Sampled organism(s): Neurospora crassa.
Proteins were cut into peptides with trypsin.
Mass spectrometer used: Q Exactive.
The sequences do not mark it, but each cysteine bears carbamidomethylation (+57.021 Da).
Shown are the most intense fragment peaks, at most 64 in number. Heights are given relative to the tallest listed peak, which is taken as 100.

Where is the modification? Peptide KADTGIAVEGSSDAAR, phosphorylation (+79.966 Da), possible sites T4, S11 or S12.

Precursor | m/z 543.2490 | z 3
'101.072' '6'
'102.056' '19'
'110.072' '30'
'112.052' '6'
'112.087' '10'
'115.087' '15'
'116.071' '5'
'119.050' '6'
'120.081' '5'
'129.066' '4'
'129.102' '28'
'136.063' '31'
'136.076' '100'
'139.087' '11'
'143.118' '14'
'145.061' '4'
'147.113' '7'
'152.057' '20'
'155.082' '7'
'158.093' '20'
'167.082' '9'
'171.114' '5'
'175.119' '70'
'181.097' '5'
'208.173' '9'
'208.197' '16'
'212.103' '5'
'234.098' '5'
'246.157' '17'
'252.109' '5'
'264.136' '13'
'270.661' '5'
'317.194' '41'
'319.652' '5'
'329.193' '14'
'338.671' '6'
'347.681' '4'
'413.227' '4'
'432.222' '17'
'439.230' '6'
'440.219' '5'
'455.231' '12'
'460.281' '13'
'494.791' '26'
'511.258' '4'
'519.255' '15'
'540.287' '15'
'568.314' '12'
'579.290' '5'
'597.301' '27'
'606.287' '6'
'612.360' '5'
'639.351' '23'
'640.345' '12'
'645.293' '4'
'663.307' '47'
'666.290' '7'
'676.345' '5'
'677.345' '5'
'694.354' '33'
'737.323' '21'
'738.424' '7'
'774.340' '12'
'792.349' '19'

Result: site T4, KADT[Phospho]GIAVEGSSDAAR. The modification must be on T4, not on S11, to fit y(7) at 663.307, b(7) at 737.323 and y(8) at 792.349. y(7) at 663.307, b(7) at 737.323 and y(8) at 792.349 can be explained by T4 but not by S12.

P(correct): 0.99
Peaks accounted for: {"175.119": "y(1)", "663.307": "y(7)", "317.194": "y(3)", "639.351": "b(7)-H3PO4", "737.323": "b(7)", "158.093": "y(1)-NH3", "792.349": "y(8)", "102.056": "immonium E", "246.157": "y(2)", "432.222": "y(4)", "519.255": "y(5)", "455.231": "b(5)-H3PO4", "568.314": "b(6)-H3PO4", "774.340": "y(8)-H2O", "112.087": "immonium R-NH3", "666.290": "b(6)", "738.424": "b(8)-H3PO4", "606.287": "y(6)", "645.293": "y(7)-H2O"}